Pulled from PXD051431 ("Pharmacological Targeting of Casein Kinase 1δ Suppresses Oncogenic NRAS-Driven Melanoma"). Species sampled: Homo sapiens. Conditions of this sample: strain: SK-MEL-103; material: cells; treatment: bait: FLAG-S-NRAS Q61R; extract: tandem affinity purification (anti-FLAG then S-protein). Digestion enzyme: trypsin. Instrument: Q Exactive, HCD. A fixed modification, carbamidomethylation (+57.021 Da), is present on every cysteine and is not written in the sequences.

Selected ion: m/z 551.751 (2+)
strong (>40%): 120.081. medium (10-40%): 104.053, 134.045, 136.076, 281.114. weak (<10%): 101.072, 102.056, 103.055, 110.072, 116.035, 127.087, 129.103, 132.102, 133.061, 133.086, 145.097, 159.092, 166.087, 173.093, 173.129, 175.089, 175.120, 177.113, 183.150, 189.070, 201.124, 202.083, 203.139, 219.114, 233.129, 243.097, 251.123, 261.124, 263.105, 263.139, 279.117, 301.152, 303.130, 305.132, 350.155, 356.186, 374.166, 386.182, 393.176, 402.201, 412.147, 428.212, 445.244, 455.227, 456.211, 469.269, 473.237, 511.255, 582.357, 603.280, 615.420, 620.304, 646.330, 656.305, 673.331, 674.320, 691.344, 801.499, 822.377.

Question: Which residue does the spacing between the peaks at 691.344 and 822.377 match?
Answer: A residue mass of 131.040, that of methionine (M), matches the observed gap of 131.033.

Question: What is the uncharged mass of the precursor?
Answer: 1101.487 Da [(m/z − 1.00728) × 2].

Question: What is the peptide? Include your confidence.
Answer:
- ATSNVFAMFD (confidence 99%)

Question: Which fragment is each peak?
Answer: 134.045 is y1, 281.114 is y2, 173.093 is b2, 374.166 is b4, 473.237 is b5, 620.304 is b6, 691.344 is b7, 822.377 is b8, 116.035 is y1-18, 263.105 is y2-18, 455.227 is b5-18, 456.211 is b5-17, 603.280 is b6-17, 673.331 is b7-18, 674.320 is b7-17, 145.097 is a2, 445.244 is a5, 202.083 is internal-SN, 219.114 is internal-FA, 251.123 is internal-MF-28, 279.117 is internal-MF, 301.152 is internal-SNV, 303.130 is internal-TSN, 350.155 is internal-FAM, 402.201 is internal-TSNV, 104.053 is Imm-M, 120.081 is Imm-F

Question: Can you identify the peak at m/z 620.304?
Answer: That peak, m/z 620.304, is b6: the first 6 residues (ATSNVF), charge 1+.

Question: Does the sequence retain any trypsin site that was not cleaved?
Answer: The peptide contains none.